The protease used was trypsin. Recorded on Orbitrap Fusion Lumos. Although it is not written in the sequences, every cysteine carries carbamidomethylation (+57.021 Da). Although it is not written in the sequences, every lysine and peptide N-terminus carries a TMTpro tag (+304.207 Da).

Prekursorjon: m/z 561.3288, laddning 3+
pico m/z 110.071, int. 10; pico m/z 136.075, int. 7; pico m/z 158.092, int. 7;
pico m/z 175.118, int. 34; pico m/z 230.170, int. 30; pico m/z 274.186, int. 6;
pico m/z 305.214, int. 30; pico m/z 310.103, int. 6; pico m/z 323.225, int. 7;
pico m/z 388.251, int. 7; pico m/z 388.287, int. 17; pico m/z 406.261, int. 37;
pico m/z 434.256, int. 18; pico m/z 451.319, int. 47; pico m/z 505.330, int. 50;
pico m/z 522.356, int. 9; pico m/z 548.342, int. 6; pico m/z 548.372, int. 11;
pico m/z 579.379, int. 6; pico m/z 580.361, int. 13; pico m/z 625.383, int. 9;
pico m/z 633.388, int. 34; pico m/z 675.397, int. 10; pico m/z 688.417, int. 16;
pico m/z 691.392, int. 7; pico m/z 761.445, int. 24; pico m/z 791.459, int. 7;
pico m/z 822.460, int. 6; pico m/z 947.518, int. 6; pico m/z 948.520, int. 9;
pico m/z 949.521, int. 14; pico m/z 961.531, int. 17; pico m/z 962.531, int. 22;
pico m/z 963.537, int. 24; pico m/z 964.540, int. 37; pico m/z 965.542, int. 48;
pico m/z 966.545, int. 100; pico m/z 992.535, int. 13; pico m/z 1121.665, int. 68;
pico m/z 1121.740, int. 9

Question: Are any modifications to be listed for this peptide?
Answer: Nope.

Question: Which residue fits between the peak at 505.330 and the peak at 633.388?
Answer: gap=128.058; residue=glutamine (Q); residue mass=128.059

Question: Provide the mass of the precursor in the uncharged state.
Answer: 1680.965 Da, obtained as 3 × (m/z − 1.00728).

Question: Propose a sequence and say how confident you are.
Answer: TVQQVNQEK
Reliability: 99%

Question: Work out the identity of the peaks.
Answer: 505.330 (b2), 451.319 (y1), 406.261 (b1), 633.388 (b3), 305.214 (cleaved tag), 761.445 (b4), 580.361 (y2), 691.392 (y3-NH3), 822.460 (y4)

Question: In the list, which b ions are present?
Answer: b1, b2, b3 and b4.

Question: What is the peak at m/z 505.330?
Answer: It is b2 at m/z 505.330: the first 2 residues (TV), charge 1+.